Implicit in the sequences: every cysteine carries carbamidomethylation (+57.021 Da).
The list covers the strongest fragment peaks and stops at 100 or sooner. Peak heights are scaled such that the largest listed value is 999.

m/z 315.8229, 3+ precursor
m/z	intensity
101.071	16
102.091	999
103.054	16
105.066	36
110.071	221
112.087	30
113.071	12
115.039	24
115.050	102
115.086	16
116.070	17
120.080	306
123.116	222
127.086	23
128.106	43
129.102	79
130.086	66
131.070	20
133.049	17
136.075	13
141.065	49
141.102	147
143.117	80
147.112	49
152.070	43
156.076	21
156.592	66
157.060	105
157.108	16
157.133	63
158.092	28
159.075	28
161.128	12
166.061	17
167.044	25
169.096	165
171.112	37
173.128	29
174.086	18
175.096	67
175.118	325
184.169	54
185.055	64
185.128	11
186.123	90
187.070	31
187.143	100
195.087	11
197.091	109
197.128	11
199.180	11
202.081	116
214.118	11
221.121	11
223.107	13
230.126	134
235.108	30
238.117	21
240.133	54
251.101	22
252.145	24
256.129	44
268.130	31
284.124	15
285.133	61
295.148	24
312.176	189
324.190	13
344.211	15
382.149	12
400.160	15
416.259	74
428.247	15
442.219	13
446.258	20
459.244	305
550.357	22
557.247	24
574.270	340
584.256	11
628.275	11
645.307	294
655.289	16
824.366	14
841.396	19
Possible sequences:
- SNVADFHR - 0.99
Theoretical neutral mass: 944.4464 Da | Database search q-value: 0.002 | Precursor neutral mass: 944.447 Da | Stretches of unproven order: S1-N2
Fragment matches: 110.071 [imm(H)], 112.087 [imm(R-NH3)], 120.080 [imm(F)], 143.117 [int VA-CO], 156.592 [y2++], 157.108 [y1-H2O], 158.092 [y1-NH3], 159.075 [int AD-CO], 171.112 [int VA], 174.086 [a2], 175.118 [y1], 185.055 [b2-NH3], 186.123 [int NV-CO], 187.070 [int AD], 202.081 [b2], 214.118 [int NV], 230.126 [y3++], 284.124 [b3-NH3], 285.133 [int FH], 295.148 [y2-NH3], 312.176 [y2], 400.160 [int DFH], 442.219 [y3-NH3], 459.244 [y3], 557.247 [y4-NH3], 574.270 [y4], 628.275 [y5-NH3], 645.307 [y5], 841.396 [y7-NH3]

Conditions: Digestion protease: trypsin. MS/MS acquired on Q Exactive. These are deconvoluted peaks, so an ion of higher charge, the precursor included, can appear at its 1+ m/z.